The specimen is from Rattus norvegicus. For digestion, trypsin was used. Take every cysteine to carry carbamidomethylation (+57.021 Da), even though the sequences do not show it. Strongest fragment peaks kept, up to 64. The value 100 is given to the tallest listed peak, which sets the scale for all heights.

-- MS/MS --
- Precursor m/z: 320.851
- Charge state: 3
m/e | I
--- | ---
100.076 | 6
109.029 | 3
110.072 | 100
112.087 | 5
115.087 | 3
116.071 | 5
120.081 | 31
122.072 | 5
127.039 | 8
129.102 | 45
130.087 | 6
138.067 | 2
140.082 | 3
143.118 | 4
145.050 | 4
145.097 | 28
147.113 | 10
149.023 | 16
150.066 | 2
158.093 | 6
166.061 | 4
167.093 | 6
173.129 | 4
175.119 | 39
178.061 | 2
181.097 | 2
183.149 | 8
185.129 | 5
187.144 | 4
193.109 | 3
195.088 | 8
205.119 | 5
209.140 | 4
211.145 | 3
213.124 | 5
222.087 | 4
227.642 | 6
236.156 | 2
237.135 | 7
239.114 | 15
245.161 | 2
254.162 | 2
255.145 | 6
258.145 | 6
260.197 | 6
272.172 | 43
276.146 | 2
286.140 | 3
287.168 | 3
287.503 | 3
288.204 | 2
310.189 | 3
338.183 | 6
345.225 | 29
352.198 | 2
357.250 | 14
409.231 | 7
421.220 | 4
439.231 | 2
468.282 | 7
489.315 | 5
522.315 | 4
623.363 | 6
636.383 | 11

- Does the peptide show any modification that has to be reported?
  None to report.

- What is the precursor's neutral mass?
  Mass (neutral) 959.531 Da, computed as (m/z − 1.00728) × 3.

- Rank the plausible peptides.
  THVTLHPR
Assignment confidence: 99%

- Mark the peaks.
  imm H 110.072, y2 272.172, y1 175.119, b2 239.114, y3 409.231, int(HV) 237.135, b3 338.183, y1-17 158.093, y2-17 255.145, y5 623.363, y3^2 205.119, imm R-17 112.087, int(HV-28) 209.140, y4 522.315, b4-18 421.220, a3 310.189, y7^3 isotope 287.503, y7^3 287.168, b4 439.231, int(TLH) 352.198, y2-18 254.162